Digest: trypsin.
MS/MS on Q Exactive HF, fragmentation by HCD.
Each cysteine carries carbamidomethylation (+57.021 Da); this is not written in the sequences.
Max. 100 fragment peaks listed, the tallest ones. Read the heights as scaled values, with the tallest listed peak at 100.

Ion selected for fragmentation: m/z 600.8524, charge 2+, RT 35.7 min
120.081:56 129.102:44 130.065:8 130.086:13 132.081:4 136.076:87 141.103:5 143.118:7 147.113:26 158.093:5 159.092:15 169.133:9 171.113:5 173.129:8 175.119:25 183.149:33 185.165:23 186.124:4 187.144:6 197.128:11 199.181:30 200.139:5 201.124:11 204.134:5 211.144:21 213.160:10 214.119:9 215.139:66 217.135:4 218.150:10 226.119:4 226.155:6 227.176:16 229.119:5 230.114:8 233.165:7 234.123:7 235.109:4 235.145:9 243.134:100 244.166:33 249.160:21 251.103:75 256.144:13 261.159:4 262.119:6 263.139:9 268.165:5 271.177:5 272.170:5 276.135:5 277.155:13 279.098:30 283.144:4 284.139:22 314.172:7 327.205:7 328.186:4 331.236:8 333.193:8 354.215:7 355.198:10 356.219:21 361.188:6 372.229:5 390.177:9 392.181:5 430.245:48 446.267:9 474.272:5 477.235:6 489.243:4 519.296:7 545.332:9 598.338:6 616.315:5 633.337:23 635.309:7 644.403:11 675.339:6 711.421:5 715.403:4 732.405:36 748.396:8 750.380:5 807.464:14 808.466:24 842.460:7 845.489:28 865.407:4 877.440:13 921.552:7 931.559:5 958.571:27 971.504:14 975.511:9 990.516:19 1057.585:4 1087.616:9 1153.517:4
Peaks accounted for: y1 at 147.113 | y2 at 244.166 | y3 at 372.229 | y4 at 519.296 | y5 at 633.337 | y6 at 732.405 | y7 at 845.489 | y8 at 958.571 | y9 at 1087.616 | b2 at 243.134 | b3 at 356.219 | y1-H2O at 129.102 | y1-NH3 at 130.086 | y2-H2O at 226.155 | y3-H2O at 354.215 | y3-NH3 at 355.198 | y5-NH3 at 616.315 | a2 at 215.139 | int(LVN) at 327.205 | int(VNF) at 361.188 | int(NFQ) at 390.177 | int(LVNF) at 474.272 | int(VNFQ) at 489.243 | F immonium at 120.081
Leading candidate: IEILVNFQPK, 99%
PTMs: none; Elemental formula: C57H93N13O15; Calculated mass: 1199.6914 Da; Matched intensity: 38%; Backbone bonds with an ion: 9 of 9; Neutral mass: 1199.690 Da; Order not shown by the fragments: none
Further peaks fit a co-eluting peptide: DYIYVVDLAK/2 at m/z 599.82, with y2 at 218.150 | b2 at 279.098 | y3 at 331.236 | b3 at 392.181 | y5 at 545.332 | y6 at 644.403 | y7 at 807.464